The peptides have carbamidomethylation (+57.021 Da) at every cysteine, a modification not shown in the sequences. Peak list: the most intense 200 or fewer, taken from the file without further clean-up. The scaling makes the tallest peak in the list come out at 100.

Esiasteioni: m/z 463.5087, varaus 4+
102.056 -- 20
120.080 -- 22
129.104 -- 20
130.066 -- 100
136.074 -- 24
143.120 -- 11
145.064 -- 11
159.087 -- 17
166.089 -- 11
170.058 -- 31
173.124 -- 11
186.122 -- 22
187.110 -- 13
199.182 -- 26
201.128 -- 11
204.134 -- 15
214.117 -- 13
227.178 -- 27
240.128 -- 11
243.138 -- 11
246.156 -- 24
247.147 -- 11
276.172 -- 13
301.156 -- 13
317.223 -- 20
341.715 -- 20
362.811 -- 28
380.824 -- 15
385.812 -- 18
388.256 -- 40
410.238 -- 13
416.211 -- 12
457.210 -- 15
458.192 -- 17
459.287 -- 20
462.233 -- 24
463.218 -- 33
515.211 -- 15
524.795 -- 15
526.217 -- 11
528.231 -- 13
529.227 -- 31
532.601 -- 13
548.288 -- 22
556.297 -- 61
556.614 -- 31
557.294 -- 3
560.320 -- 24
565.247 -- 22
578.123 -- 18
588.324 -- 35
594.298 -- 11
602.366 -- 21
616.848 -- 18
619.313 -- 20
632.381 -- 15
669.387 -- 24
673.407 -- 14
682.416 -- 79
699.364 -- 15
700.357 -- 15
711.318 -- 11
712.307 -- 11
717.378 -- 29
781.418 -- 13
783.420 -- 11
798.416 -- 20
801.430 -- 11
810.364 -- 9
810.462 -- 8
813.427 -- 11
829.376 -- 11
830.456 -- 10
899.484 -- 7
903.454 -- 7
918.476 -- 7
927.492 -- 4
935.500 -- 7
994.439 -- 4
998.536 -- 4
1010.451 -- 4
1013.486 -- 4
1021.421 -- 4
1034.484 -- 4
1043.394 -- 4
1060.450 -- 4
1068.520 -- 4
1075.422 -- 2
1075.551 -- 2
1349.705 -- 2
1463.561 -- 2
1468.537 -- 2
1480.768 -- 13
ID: KIVNLDDHIALACAGLK (fairly high, 90%)
PTMs: only the fixed ones
Molecular formula: C81H139N23O24S
Calculated monoisotopic mass: 1850.0084 Da
Error: -1.5 ppm
Matched intensity: 15%
Backbone bonds with an ion: 7 of 16
Neutral mass: 1850.006 Da
Residues the ladder does not order: K1-H8, G15-K17
Assignments: y3 +GLK 317.223; y4 +A 388.256; y5 +C 548.288; y6 +A 619.313; b8 935.500; b9++ +I 524.795; b10++ +A 560.320; b11++ +L 616.848; y1-H2O 129.104; y4-NH3++ 186.122; b7-NH3 781.418; b8-NH3 918.476

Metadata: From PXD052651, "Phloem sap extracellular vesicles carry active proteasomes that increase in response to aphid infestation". Organism(s): Cucumis melo var. momordica. The study characterises the proteome of extracellular vesicles isolated from melon phloem sap and asks how it changes in response to aphid infestation. Vesicle samples from aphid-infested and non-infested plants were analysed; each run holds two pooled samples, with two runs per condition. The sample: material: phloem sap extracellular vesicles. The digestion used trypsin. For these measurements the instrument was TripleTOF 5600.